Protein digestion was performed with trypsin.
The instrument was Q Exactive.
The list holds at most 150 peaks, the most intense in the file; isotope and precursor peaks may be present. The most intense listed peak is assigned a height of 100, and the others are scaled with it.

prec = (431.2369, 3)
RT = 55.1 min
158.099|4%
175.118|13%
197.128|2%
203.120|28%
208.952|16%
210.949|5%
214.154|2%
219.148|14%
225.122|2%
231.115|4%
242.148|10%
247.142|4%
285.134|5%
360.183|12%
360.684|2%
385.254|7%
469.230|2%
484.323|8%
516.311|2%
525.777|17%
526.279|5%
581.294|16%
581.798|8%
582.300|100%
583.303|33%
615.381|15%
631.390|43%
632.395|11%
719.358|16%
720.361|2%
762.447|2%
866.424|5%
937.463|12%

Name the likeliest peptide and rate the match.
* IQLAFHPYFR (confidence 99%)

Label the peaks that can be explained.
175.118 [y1] | 214.154 [a2] | 225.122 [b2-17] | 242.148 [b2] | 285.134 [internal FH] | 360.183 [y5^2] | 360.684 [y5^2 M+1] | 469.230 [y7^2] | 525.777 [y8^2] | 526.279 [y8^2 M+1] | 581.294 [y9-17^2] | 581.798 [y9-17^2 M+1] | 582.300 [y4] | 583.303 [y4 M+1] | 719.358 [y5] | 720.361 [y5 M+1] | 866.424 [y6] | 937.463 [y7]

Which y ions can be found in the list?
y1, y4, y5, y6, y7 and y8.

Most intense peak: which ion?
The ion at m/z 582.300 is y4, corresponding to the last 4 residues (PYFR), charge 1+.

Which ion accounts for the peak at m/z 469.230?
The ion observed at m/z 469.230 is y7^2. It represents the last 7 residues (AFHPYFR), charge 2+.

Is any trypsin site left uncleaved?
No.